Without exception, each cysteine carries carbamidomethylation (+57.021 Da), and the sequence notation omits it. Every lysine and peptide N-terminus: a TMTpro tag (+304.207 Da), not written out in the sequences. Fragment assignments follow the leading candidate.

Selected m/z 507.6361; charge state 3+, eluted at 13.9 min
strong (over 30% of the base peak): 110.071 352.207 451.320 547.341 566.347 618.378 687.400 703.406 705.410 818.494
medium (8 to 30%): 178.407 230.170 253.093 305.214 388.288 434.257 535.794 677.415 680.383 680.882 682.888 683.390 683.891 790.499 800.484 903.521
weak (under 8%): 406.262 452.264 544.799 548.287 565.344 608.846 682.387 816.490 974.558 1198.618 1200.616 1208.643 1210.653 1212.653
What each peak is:
451.320,y1+
566.347,y2+
703.406,y3+
352.207,y3++
816.490,y4+
903.521,y5+
452.264,y5++
974.558,y6+
434.257,b1+
547.341,b2+
618.378,b3+
705.410,b4+
818.494,b5+
535.794,b7++
687.400,b4-H2O+
800.484,b5-H2O+
406.262,a1+
677.415,a4+
790.499,a5+
253.093,int(HD)
110.071,imm(H)
305.214,intact tag
Sequence: ELASLHDK [99%]
Calculated monoisotopic mass: 1519.8855 Da; Error: +0.6 ppm; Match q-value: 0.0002; Taxon: Homo sapiens; Order not shown by the fragments: none

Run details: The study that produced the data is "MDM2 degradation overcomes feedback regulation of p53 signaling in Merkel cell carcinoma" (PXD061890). organism=Homo sapiens. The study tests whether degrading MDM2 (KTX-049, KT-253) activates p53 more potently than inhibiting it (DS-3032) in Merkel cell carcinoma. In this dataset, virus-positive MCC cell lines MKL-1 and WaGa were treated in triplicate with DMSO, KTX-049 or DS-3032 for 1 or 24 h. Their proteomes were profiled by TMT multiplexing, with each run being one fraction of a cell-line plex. Proteins were digested with trypsin. Mass spectrometer: Orbitrap Fusion Lumos. Fragmentation method: HCD.